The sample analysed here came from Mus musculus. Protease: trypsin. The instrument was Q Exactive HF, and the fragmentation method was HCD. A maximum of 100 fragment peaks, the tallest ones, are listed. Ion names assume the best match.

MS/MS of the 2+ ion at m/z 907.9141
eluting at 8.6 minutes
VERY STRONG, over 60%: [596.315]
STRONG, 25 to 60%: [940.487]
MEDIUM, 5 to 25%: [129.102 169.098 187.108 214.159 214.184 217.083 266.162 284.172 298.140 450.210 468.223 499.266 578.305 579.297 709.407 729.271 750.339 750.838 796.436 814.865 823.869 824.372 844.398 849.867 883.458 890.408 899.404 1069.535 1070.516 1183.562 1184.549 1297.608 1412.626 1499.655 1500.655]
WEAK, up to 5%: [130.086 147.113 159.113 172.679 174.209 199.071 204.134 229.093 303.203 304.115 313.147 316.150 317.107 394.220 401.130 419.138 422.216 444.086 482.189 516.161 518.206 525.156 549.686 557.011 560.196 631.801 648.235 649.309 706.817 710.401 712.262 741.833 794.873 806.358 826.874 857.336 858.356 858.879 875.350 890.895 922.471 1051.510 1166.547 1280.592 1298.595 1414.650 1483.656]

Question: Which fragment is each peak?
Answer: 147.11 = y1; 284.17 = y2; 499.27 = y4; 596.32 = y5; 709.41 = y6; 796.44 = y7; 883.46 = y8; 940.49 = y9; 1069.54 = y10; 1183.56 = y11; 1297.61 = y12; 649.31 = y12^2; 1412.63 = y13; 706.82 = y13^2; 1499.66 = y14; 750.34 = y14^2; 814.87 = y15^2; 187.11 = b2; 316.15 = b3; 518.21 = b5; 875.35 = b8; 129.10 = y1-H2O; 130.09 = y1-NH3; 266.16 = y2-H2O; 394.22 = y3-H2O; 578.31 = y5-H2O; 579.30 = y5-NH3; 922.47 = y9-H2O; 1051.51 = y10-H2O; 1166.55 = y11-NH3; 1280.59 = y12-NH3; 741.83 = y14-NH3^2; 806.36 = y15-NH3^2; 849.87 = y16-NH3^2; 169.10 = b2-H2O; 298.14 = b3-H2O; 729.27 = b7-NH3; 857.34 = b8-H2O; 159.11 = a2; 899.40 = prec-NH3^2; 199.07 = int(SE-H2O); 217.08 = int(SE); 229.09 = int(NN); 304.12 = int(SES); 317.11 = int(SDN); 419.14 = int(SESD); 450.21 = int(PSQH); 750.84 = y14^2 M+1; 1500.66 = y14 M+1

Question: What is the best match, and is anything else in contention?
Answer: VSESDNNEGSSLPSQHK [0.99]

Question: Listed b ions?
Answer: b2, b3, b5 and b8.